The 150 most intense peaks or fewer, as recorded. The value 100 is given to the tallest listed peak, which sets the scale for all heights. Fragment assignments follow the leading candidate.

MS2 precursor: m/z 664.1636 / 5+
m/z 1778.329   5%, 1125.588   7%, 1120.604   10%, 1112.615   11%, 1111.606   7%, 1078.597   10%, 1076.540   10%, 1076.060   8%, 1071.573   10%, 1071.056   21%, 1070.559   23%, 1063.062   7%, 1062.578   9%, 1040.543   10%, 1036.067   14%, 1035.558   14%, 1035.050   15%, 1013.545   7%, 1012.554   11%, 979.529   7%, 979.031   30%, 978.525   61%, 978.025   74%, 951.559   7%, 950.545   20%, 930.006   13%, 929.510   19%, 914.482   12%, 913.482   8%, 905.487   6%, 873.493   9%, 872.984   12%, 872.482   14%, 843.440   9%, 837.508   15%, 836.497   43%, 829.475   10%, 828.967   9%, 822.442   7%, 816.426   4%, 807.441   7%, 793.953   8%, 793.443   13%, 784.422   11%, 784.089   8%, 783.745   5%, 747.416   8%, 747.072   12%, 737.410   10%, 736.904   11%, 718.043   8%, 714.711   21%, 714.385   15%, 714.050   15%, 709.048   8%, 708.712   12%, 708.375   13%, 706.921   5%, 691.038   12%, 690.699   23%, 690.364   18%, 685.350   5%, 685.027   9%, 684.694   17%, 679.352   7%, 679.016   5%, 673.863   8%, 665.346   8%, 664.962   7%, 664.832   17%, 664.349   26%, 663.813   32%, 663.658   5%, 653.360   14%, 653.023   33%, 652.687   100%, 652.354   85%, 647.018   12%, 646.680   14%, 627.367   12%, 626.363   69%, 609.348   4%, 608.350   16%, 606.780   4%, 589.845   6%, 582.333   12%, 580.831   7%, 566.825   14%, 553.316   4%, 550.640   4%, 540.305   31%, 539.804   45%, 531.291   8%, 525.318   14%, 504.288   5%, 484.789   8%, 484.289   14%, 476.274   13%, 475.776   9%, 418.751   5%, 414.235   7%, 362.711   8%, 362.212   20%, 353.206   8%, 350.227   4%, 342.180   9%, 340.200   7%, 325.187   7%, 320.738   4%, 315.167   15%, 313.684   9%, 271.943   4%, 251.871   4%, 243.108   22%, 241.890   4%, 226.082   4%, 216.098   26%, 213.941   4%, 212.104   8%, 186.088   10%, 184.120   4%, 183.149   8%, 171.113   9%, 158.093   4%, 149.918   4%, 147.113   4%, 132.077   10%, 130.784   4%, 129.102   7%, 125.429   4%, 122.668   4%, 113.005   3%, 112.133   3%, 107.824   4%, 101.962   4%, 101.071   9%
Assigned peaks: y1 +K (147.11), y13 2+ (736.90), y14 2+ +I (793.44), y15 2+ +A (828.97), y16 2+ +S (872.48), y17 2+ +N (929.51), y18 2+ +P (978.03), y18 3+ (652.35), y19 2+ +N (1035.05), y19 3+ (690.36), y20 2+ +A (1070.56), y20 3+ (714.05), y21 3+ +V (747.07), b5 (525.32), b6 +T (626.36), b6 2+ (313.68), b7 2+ +P (362.21), b8 +L (836.50), b8 2+ (418.75), b9 +N (950.55), b9 2+ (475.78), b10 +Q (1078.60), b10 2+ (539.80), y1-H2O (129.10), y21-NH3 2+ (1111.61), b6-H2O (608.35), b7-H2O 2+ (353.21), b10-NH3 2+ (531.29), b11-NH3 2+ (580.83), b16-NH3 2+ (822.44), b18-NH3 2+ (914.48), internal-AN-CO (158.09), internal-VA (171.11), internal-AN (186.09), internal-NP (212.10), internal-NQ (243.11), internal-PLN (325.19), internal-NQV (342.18), Q immonium (101.07), b7 2+ M+1 (362.71), b10 2+ M+1 (540.31), b6-H2O M+1 (609.35), b6 M+1 (627.37), y18 3+ M+1 (652.69), y18 3+ M+2 (653.02), y18 3+ M+3 (653.36), y19 3+ M+1 (690.70), y19 3+ M+2 (691.04), y20 3+ M+1 (714.39), y13 2+ M+1 (737.41), y15 2+ M+1 (829.48), b8 M+1 (837.51), y16 2+ M+1 (872.98), y16 2+ M+2 (873.49), y17 2+ M+1 (930.01), y18 2+ M+1 (978.53), y18 2+ M+2 (979.03), y18 2+ M+3 (979.53), y19 2+ M+1 (1035.56), y19 2+ M+2 (1036.07), y20 2+ M+1 (1071.06)
Possible peptides:
* PRTVATPLNQVANPNSAIFGGARPREEVVQK: 0.99
PTMs: none; Elemental formula: C144H238N46O44; Calculated mass: 3315.7800 Da; Precursor error: +0.5 ppm; Explained intensity: 65%; Protein match: Eukaryotic translation initiation factor 4H (EIF4H, Q15056); Protein positions: 215-245; Taxon: Homo sapiens

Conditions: organism=Homo sapiens. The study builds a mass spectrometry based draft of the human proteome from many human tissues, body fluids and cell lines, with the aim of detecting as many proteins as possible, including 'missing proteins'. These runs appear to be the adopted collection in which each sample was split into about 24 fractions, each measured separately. Digestion protease: trypsin. The technique used to fragment the peptides was HCD.